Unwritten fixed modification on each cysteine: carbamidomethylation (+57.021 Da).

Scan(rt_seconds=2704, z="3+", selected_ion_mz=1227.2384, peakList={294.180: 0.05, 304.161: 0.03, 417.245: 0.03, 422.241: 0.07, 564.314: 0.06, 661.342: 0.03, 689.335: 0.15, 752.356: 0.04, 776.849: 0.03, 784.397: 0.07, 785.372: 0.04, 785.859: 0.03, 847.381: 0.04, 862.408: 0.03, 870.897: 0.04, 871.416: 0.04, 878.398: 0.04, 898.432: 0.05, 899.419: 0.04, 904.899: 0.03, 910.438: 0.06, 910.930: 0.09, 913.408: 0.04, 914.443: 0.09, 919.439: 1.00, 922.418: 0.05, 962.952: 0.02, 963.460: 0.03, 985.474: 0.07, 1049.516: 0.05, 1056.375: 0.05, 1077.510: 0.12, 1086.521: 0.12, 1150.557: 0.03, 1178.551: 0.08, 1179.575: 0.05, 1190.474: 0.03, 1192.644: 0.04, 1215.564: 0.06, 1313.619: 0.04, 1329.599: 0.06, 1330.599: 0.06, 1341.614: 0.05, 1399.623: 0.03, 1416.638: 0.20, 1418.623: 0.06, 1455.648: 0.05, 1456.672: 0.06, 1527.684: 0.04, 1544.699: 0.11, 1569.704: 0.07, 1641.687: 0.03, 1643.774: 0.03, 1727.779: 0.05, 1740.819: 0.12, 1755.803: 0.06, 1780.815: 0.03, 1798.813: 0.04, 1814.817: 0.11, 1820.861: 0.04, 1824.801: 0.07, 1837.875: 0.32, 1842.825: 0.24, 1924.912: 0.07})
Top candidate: RPYTGNPQYTYNNWSPPVQSNETSNGYFLER - very strong
Modified residues: none
Formula: C164H231N45O53
Calculated mass: 3678.6764 Da
Backbone bonds with an ion: 22 of 30
Protein's organism: Homo sapiens
Fragment assignments:
  294.180 int PPV
  304.161 y2+
  417.245 y3+
  422.241 int PPVQ
  564.314 y4+
  661.342 a6+
  689.335 b6+
  776.849 b13-NH3++
  784.397 y6+
  862.408 y15-NH3++
  878.398 b14++
  898.432 y7+
  910.438 y16-H2O++
  910.930 y16-NH3++
  913.408 b15-NH3++
  914.443 b8+
  919.439 y16++
  962.952 y17++
  963.460 y17++ 13C
  985.474 y8+
  1049.516 a9+
  1077.510 b9+
  1086.521 y9+
  1150.557 a10+
  1178.551 b10+
  1215.564 y10+
  1313.619 a11+
  1329.599 y11+
  1330.599 y11+ 13C
  1341.614 b11+
  1399.623 y12-NH3+
  1416.638 y12+
  1455.648 b12+
  1527.684 y13-NH3+
  1544.699 y13+
  1569.704 b13+
  1643.774 y14+
  1740.819 y15+
  1755.803 b14+
  1814.817 a15+
  1820.861 y16-NH3+
  1824.801 b15-H2O+
  1837.875 y16+
  1842.825 b15+
  1924.912 y17+

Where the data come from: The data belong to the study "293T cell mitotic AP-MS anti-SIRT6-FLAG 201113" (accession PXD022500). The sample derives from Homo sapiens. The digestion used trypsin. Instrument used: Q Exactive HF. Fragmentation used: HCD.